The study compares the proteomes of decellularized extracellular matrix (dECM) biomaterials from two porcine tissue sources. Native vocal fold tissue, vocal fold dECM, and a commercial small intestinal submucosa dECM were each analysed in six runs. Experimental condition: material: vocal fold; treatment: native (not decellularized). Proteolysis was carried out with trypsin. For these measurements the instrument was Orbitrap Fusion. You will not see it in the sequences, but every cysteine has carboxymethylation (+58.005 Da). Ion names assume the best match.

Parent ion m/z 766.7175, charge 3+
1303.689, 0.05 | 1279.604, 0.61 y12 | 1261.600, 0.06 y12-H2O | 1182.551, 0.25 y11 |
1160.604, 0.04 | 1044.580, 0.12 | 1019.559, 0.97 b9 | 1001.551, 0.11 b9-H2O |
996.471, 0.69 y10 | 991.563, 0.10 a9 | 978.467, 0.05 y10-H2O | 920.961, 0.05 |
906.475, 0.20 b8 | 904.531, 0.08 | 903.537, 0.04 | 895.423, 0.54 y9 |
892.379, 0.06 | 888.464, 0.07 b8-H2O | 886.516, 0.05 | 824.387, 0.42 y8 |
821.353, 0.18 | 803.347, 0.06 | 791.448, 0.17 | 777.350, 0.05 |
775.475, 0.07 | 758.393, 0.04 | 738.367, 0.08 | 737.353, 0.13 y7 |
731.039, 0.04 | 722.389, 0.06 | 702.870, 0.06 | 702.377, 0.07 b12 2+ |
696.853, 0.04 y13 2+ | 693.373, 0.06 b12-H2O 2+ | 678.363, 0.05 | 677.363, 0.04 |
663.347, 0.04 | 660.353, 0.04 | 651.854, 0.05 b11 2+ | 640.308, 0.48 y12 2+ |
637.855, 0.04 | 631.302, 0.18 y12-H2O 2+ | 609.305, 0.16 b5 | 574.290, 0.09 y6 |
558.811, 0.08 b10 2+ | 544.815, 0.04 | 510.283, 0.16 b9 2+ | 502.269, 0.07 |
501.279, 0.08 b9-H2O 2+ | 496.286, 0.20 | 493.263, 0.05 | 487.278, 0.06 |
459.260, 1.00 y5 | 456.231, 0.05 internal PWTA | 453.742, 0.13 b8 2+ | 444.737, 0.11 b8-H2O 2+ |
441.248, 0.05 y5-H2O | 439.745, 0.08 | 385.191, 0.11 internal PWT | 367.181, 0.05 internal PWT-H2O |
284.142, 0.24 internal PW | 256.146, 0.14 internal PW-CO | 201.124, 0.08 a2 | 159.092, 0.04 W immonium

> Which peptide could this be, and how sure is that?
1) DIKHDPSLLPWTASYDPGSAK	99%